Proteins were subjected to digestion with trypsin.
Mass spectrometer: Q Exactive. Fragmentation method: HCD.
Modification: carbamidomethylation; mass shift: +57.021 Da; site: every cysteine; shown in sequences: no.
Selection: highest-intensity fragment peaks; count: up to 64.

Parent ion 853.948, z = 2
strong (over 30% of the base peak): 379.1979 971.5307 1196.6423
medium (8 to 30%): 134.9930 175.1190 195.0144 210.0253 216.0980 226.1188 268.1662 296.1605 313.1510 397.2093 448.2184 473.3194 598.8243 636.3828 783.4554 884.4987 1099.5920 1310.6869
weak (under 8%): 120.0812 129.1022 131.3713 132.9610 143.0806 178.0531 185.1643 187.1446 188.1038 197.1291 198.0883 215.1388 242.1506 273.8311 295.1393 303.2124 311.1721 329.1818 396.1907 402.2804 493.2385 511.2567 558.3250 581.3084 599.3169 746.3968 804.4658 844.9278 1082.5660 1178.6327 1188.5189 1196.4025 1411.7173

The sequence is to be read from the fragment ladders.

Since the precursor at m/z 853.948 has charge 2+, its neutral mass is 1705.881 Da.

The y ladder begins at 19.018 (water plus a proton) and is read from the C-terminus:
y1 175.1190: +156.1012 = R
y2 303.2124: +128.0934 = K
y3 402.2804: +99.0680 = V
y4 473.3194: +71.0390 = A
y5 636.3828: +163.0634 = Y
y6 783.4554: +147.0726 = F
y7 884.4987: +101.0433 = T
y8 971.5307: +87.0320 = S
y9 1099.5920: +128.0613 = Q
y10 1196.6423: +97.0503 = P
y11 1310.6869: +114.0446 = N
From the last y ion to the whole peptide (MH+): 396.20 = an unread stretch

b series | from N-terminus | start H+ (1.007):
b 296.1605: +295.1532 = an unread stretch
b 397.2093: +101.0488 = T

Reading, N- to C-terminus: {295.1532}TNPQSTFYAVKR (unresolved stretches are given as masses).

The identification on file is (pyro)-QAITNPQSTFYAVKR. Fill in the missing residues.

Gap 295.1532 -> (pyro)-QAI (295.153)
The peptide's calculated mass is 1705.879 Da.

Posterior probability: 99%
Annotation: immonium F 120.0812, y1 175.1190, int IT-CO 187.1446, int TN-CO 188.1038, int IT-H2O 197.1291, int TN-H2O 198.0883, int IT 215.1388, int TN 216.0980, int PQ 226.1188, a3 268.1662, int TNP-H2O 295.1393, b3 296.1605, y2 303.2124, int ITN-H2O 311.1721, int TNP 313.1510, int ITN 329.1818, b4-H2O 379.1979, b4 397.2093, y3 402.2804, y4 473.3194, b5-H2O 493.2385, y10 2+ 598.8243, y5 636.3828, y6 783.4554, y7 884.4987, y8 971.5307, y9-NH3 1082.5660, y9 1099.5920, y10-H2O 1178.6327, y10 1196.6423, y11 1310.6869